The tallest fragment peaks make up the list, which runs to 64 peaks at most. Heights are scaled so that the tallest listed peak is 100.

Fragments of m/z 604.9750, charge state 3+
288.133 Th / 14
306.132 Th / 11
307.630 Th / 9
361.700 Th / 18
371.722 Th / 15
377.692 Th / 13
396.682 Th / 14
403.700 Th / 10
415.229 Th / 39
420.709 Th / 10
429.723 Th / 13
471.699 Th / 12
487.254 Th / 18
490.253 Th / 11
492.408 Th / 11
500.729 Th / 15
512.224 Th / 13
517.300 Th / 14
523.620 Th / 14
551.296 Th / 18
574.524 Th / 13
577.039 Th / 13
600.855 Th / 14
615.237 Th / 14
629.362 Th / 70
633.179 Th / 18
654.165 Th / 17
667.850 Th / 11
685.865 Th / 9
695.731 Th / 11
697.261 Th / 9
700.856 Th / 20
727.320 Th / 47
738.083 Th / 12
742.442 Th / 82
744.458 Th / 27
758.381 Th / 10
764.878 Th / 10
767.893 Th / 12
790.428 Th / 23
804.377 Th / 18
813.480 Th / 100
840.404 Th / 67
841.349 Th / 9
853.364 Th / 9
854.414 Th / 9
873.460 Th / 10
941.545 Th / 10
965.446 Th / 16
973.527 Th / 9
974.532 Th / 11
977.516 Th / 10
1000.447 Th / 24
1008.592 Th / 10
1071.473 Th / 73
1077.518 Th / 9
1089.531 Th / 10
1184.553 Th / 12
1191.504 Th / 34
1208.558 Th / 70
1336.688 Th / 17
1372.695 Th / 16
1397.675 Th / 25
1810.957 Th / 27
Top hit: SM[Oxidation]GGHGALIC[Carbamidomethyl]ALK[hydroxyisobutyryl]NPGK (confidence 40%)
Precursor neutral mass: 1811.903 Da
Marked peaks: 415.229 y4, 629.362 y5 +K[hydroxyisobutyryl], 742.442 y6 +L, 371.722 y6++, 813.480 y7 +A, 973.527 y8 +C[Carbamidomethyl], 487.254 y8++, 727.320 b8, 840.404 b9 +I, 420.709 b9++, 1000.447 b10 +C[Carbamidomethyl], 500.729 b10++, 1071.473 b11 +A, 1184.553 b12 +L

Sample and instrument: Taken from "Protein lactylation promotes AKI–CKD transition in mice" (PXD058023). The material is from Mus musculus. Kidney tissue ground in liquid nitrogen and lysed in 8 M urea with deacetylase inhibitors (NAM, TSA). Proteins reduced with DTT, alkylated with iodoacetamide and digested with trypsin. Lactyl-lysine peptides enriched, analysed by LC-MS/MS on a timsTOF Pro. Enzyme used for proteolysis: trypsin. For these measurements the instrument was timsTOF Pro. These are deconvoluted peaks, so an ion of higher charge, the precursor included, can appear at its 1+ m/z.